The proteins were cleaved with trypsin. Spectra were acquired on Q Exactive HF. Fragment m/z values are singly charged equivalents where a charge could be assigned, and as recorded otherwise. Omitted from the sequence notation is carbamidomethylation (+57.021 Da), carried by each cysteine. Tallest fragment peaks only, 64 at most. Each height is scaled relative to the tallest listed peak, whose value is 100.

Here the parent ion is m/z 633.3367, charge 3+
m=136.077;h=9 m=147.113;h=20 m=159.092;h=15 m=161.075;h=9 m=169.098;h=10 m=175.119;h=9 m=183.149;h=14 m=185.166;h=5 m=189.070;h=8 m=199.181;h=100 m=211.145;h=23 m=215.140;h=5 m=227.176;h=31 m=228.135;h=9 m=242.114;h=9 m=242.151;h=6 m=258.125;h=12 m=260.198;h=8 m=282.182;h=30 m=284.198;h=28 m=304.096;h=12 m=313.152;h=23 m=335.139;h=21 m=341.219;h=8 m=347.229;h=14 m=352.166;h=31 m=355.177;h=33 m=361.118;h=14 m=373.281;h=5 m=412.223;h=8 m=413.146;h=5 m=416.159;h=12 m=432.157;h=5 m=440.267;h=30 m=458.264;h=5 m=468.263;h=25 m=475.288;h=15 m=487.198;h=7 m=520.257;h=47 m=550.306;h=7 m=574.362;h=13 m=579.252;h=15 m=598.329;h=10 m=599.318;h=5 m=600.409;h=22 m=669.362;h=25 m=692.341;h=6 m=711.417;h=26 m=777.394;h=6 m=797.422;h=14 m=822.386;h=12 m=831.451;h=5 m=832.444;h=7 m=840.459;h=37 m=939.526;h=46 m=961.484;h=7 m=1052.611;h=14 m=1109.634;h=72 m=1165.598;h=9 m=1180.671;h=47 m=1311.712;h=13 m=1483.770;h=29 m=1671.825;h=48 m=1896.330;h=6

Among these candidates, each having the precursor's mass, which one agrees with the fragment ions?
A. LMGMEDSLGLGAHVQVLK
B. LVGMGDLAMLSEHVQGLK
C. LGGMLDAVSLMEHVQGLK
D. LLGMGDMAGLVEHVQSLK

Answer: D

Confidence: confident, 99%
Marked peaks: 147.113 y1 | 260.198 y2 | 347.229 y3 | 475.288 y4 | 574.362 y5 | 711.417 y6 | 840.459 y7 | 939.526 y8 | 1052.611 y9 | 1109.634 y10 | 1180.671 y11 | 1311.712 y12 | 1483.770 y14 | 1671.825 y16 | 227.176 b2 | 284.198 b3 | 458.264 y4-NH3 | 412.223 y7-NH3++ | 199.181 a2 | 161.075 int GM-CO | 189.070 int GM | 228.135 int VQ | 242.151 int AGL | 304.096 int MGD | 341.219 int AGLV | 361.118 int GMGD